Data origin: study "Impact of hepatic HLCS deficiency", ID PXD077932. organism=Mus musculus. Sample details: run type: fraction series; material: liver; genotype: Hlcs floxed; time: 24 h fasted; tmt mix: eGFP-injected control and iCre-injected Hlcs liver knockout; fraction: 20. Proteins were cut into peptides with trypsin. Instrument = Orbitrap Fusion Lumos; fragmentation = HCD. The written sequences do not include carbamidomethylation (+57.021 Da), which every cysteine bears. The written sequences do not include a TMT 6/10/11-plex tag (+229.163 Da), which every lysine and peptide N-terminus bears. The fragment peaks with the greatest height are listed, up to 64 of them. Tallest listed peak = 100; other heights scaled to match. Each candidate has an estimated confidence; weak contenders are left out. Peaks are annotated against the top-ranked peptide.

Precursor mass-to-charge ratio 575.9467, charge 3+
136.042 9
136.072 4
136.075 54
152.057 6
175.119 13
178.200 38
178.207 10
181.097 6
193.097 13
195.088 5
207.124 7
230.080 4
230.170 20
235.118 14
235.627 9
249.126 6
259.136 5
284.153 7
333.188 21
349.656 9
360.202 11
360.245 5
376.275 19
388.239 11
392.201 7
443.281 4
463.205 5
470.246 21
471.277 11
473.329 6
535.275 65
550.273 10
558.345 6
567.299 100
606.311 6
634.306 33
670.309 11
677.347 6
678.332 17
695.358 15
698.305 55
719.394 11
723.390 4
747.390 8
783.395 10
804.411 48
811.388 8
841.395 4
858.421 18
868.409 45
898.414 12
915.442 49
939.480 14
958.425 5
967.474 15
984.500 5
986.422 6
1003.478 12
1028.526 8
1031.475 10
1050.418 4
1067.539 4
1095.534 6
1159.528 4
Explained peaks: Imm-Y 136.075, y1 175.119, HG internal 195.088, PH-CO internal 207.124, tag ion 230.170, PH internal 235.118, y4^2 235.627, y5^2 284.153, y3 333.188, a2 360.245, b2 388.239, y4 470.246, b3-CH4SO 471.277, b3 535.275, y5-NH3 550.273, y5 567.299, b4-CH4SO 634.306, a4 670.309, y6-H2O 677.347, y6-NH3 678.332, y6 695.358, b4 698.305, b5-CH4SO 747.390, a5 783.395, b6-CH4SO 804.411, b5 811.388, y7-NH3 841.395, y7 858.421, b6 868.409, y8-NH3 898.414, y8 915.442, b7-CH4SO 967.474, a7 1003.478, y9 1028.526, b7 1031.475, b8-CH4SO 1095.534, b8 1159.528
Proposed peptide: GTM[+15.9949]M[+31.9898]IGYQPHGTR, 90%
Modifications: oxidation on M3 and dioxidation on M4
Monoisotopic mass: 1724.8177 Da
Mass error: +0.3 ppm
Matched intensity: 77%
Backbone bonds with an ion: 10 of 12
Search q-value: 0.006
Protein: Cysteine sulfinic acid decarboxylase (Csad, Q9DBE0)
Location: 449-461
Taxon: Mus musculus